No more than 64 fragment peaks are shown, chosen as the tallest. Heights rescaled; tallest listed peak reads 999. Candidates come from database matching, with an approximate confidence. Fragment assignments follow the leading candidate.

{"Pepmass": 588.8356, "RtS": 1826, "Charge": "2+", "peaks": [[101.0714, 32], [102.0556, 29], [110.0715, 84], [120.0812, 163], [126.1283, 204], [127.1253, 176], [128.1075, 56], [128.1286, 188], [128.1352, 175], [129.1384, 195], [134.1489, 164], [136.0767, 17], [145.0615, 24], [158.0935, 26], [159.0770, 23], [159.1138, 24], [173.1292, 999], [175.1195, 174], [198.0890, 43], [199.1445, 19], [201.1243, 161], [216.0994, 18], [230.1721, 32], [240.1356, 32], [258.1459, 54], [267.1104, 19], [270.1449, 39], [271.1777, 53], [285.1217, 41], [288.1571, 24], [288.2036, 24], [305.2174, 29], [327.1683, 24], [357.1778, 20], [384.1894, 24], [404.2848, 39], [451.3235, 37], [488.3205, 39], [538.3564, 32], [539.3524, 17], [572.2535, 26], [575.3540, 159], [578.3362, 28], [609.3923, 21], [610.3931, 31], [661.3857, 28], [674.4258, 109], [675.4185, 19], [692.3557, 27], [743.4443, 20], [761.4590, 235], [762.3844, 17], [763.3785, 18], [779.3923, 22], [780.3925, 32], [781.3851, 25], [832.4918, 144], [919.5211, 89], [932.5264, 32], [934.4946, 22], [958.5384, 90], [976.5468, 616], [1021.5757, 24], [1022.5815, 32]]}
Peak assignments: int GS (145.0615); y1-NH3+ (158.0935); int SA (159.0770); a2+ (173.1292); y1+ (175.1195); int GSA-H2O (198.0890); b2+ (201.1243); int GSA (216.0994); b3-H2O+ (240.1356); b3+ (258.1459); int VST-H2O (270.1449); y2-NH3+ (271.1777); int VST (288.1571); y2+ (288.2036); b4-H2O+ (327.1683); y4+ (488.3205); y5+ (575.3540); y6+ (674.4258); y7-H2O+ (743.4443); y7+ (761.4590); y8+ (832.4918); y9+ (919.5211); y10-H2O+ (958.5384); y10+ (976.5468)
Potential peptides: {"SIGSASVSTVLR": 0.99}
Modified residues: none
Molecular formula: C49H89N15O18
Calculated monoisotopic mass: 1175.6510 Da
Mass error: +4.8 ppm
Explained intensity: 59%
From protein: Neuroplastin (Nptn, P97300)
Location: 320-331
Order not shown by the fragments: S1-I2, T9-V10

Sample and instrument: Species of origin: Mus musculus. Sample details: material: medial prefrontal cortex. The proteins were cleaved with trypsin. Acquisition instrument: Orbitrap Fusion Lumos.